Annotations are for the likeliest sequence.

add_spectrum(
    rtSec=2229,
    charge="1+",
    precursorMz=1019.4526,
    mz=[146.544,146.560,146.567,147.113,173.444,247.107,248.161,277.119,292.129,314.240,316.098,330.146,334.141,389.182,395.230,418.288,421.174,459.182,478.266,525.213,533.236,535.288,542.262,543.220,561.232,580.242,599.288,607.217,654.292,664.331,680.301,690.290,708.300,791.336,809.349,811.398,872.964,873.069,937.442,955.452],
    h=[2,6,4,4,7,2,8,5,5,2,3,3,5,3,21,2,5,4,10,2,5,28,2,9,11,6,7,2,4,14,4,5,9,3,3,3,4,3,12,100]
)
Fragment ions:
147.113 y1 +K
248.161 y2 +T
395.230 y3 +F
542.262 y4 +M[Oxidation]
599.288 y5 +G
292.129 b3 +SGF
421.174 b4 +E
478.266 y4-64
535.288 y5-64
664.331 y6-64
811.398 y7-64
561.232 b6-64
607.217 b6-18
708.300 b7-64
809.349 b8-64
955.452 p-64
Suggested sequence: SGFEGM[Oxidation]FTK
Conf.: firm, 99%
Modified residues: oxidation on M6; Theoretical neutral mass: 1018.4430 Da; Share of listed intensity explained: 69%; Backbone bonds with an ion: 6 of 8; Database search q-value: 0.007; Protein match: E3 SUMO-protein ligase RanBP2 (RANBP2, P49792)

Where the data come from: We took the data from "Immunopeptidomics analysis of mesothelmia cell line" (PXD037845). Biological source: Homo sapiens. The spectra come from peptides that were not subjected to protease digestion. Run on Orbitrap Fusion.